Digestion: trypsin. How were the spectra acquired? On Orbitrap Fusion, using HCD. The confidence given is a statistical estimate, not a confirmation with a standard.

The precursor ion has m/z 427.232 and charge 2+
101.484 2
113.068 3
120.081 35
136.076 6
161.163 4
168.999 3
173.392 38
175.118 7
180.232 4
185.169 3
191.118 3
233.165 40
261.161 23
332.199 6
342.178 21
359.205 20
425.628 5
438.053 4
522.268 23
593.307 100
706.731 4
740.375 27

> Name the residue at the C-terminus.
Arginine [R].

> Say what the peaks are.
175.12 = y_1 +R, 359.21 = y_3 +PS, 522.27 = y_4 +Y, 593.31 = y_5 +A, 740.38 = y_6 +F, 261.16 = b_2 +LF, 332.20 = b_3 +A, 342.18 = y_3-NH3, 233.17 = a_2, 120.08 = immonium F, 136.08 = immonium Y

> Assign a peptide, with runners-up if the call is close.
LFAYPSR (confidence 0.99)